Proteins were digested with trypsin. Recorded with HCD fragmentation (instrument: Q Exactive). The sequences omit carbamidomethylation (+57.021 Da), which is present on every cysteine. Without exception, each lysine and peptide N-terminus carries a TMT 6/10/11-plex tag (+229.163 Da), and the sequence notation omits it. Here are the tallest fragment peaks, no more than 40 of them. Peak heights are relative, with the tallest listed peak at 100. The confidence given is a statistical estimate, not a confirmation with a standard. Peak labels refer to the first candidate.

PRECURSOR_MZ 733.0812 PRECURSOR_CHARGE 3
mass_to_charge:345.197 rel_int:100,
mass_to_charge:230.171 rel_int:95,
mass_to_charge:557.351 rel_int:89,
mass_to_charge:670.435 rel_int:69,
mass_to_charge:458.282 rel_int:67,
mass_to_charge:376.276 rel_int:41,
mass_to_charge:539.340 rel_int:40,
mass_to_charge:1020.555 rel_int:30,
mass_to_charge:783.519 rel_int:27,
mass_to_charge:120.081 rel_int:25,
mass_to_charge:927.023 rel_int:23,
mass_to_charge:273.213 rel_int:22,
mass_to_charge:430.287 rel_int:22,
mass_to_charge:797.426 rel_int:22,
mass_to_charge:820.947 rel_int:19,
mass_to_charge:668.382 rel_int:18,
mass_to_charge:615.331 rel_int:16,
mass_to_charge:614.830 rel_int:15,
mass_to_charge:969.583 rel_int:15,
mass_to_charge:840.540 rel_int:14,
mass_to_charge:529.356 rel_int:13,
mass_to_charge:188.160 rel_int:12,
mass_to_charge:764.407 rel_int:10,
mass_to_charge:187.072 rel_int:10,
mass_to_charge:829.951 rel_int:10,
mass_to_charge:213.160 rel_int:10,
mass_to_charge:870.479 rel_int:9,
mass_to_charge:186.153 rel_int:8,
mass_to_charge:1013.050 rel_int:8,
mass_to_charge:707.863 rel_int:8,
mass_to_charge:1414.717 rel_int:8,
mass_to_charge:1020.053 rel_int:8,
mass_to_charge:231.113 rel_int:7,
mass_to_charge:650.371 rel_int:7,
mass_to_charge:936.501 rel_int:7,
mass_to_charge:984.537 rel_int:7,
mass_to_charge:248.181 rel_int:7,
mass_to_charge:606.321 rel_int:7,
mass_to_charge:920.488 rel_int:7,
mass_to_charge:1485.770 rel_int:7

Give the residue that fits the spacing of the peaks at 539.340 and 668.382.
Difference 129.042, in line with glutamate (E) (residue mass 129.043).

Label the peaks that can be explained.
[(376.276, "y1"), (539.340, "y2"), (668.382, "y3"), (797.426, "y4"), (614.830, "y7++"), (1414.717, "y9"), (707.863, "y9++"), (764.407, "y10++"), (820.947, "y11++"), (870.479, "y12++"), (927.023, "y13++"), (345.197, "b1"), (458.282, "b2"), (557.351, "b3"), (670.435, "b4"), (783.519, "b5"), (840.540, "b6"), (969.583, "b7"), (829.951, "b12++"), (650.371, "y3-H2O"), (936.501, "y5-NH3"), (606.321, "y7-NH3++"), (430.287, "a2"), (529.356, "a3"), (187.072, "GE internal"), (213.160, "LV internal"), (120.081, "Imm-F"), (230.171, "cleaved tag"), (615.331, "y7++ isotope")]

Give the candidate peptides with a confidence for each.
DLVLLGEQFREEYK
How sure: 99%

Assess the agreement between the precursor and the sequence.
We calculate m/z 733.0805, so the error is +1.0 ppm.

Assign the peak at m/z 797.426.
m/z 797.426 is labelled y4, which refers to the last 4 residues (EEYK), charge 1+.

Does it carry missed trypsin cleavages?
Yes; the enzyme missed 1, after R10.

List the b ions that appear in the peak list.
b1, b2, b3, b4, b5, b6, b7 and b12.